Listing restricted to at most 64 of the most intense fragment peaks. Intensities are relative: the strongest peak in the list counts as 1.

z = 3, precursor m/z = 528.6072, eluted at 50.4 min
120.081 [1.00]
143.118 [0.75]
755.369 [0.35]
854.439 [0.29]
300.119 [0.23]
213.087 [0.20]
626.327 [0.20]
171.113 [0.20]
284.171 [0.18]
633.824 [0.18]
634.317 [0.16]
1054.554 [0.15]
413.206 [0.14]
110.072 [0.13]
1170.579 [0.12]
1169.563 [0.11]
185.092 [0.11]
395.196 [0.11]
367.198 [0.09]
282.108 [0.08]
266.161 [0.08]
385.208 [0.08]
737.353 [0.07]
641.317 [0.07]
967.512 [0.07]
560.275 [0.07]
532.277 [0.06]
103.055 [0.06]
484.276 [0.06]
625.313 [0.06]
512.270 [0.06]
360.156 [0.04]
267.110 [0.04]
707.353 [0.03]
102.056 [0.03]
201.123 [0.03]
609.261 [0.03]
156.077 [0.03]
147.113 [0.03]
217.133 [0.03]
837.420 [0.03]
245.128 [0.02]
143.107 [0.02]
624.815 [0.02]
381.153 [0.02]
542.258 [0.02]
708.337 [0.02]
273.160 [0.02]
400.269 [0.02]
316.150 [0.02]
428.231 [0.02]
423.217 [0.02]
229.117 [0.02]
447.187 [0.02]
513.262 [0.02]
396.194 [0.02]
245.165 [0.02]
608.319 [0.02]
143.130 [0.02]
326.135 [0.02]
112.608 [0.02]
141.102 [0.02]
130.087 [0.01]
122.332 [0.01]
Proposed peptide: GIFPDSLVEVNEHK, 99%
PTMs: none | Chemical formula: C71H110N18O23 | Error: +0.4 ppm | Intensity explained: 80% | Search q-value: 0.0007 | Stretches of unproven order: G1-I2, P4-D5, V10-E12
Fragment assignments: immonium E = 102.056 | immonium H = 110.072 | immonium F = 120.081 | y1-NH3 = 130.087 | a2 = 143.118 | y1 = 147.113 | b2 = 171.113 | int(PD-CO) = 185.092 | int(SL) = 201.123 | int(PD) = 213.087 | int(FP-CO) = 217.133 | int(VE) = 229.117 | int(FP) = 245.128 | y2-H2O = 266.161 | int(EH) = 267.110 | int(PDS-H2O) = 282.108 | y2 = 284.171 | int(PDS) = 300.119 | int(DSL) = 316.150 | int(FPD) = 360.156 | int(NEH) = 381.153 | int(PDSL) = 413.206 | int(FPDS) = 447.187 | int(PDSLV) = 512.270 | y5-H2O = 608.319 | y11-H2O(2+) = 624.815 | y11-NH3(2+) = 625.313 | y5 = 626.327 | y11(2+) = 633.824 | int(PDSLVE) = 641.317 | y12(2+) = 707.353 | y6-H2O = 737.353 | y6 = 755.369 | y7 = 854.439 | y8 = 967.512 | y9 = 1054.554

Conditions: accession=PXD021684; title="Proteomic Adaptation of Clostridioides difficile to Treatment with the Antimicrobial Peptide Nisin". The sample is from Clostridioides difficile 630. The study follows the proteome of Clostridioides difficile 630Δerm adapting to a sublethal dose of the antimicrobial peptide nisin. Cultures in three biological replicates were sampled before treatment and 90 and 180 min after nisin addition. Cytosolic and membrane-enriched fractions were analysed separately by gel-based LC-MS/MS. The digestion used trypsin. The method of fragmentation was HCD.